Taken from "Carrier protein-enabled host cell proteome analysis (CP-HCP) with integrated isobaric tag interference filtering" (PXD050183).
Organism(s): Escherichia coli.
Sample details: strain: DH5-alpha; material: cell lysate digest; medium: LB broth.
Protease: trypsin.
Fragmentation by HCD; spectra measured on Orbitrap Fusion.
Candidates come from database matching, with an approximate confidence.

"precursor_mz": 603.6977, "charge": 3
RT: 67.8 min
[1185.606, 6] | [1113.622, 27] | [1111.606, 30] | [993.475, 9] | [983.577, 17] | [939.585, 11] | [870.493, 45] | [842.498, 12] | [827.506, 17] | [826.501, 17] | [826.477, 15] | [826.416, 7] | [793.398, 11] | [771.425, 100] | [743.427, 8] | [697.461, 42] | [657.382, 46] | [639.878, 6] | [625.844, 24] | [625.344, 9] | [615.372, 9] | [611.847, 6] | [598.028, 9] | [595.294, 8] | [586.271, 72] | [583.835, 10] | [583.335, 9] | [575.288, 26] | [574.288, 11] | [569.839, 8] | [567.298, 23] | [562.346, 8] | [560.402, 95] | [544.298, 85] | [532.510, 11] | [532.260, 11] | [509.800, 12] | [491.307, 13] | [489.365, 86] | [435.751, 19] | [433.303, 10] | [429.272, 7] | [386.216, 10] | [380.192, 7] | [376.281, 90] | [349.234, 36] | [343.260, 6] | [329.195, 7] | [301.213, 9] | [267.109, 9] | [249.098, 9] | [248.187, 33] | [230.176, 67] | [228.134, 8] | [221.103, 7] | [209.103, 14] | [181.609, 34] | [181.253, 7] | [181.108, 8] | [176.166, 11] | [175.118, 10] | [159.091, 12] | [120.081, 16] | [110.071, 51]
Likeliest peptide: (+229.16)-AGADINVLEHALK(+229.16) (confidence 99%)
Modified residues: a TMT 6/10/11-plex tag on the N-terminus and a TMT 6/10/11-plex tag on K13
Monoisotopic mass: 1808.0562 Da
Error: +8.3 ppm
Share of listed intensity explained: 57%
From protein: tRNA-dihydrouridine(20/20a) synthase (dusA, Q8X5V6)
Organism: Escherichia coli
Residues the ladder does not order: G2-A3
Identified fragments: 110.071 [H immonium]; 181.108 [internal HA-CO]; 209.103 [internal HA]; 249.098 [internal EH-H2O]; 267.109 [internal EH]; 301.213 [b1]; 349.234 [y4 2+]; 376.281 [y1]; 429.272 [b3]; 489.365 [y2]; 544.298 [b4]; 560.402 [y3]; 598.028 [p-NH3 3+]; 625.344 [b10 2+]; 657.382 [b5]; 697.461 [y4]; 743.427 [a6]; 771.425 [b6]; 826.501 [y5]; 827.506 [y5 M+1]; 842.498 [a7]; 870.493 [b7]; 939.585 [y6]; 983.577 [b8]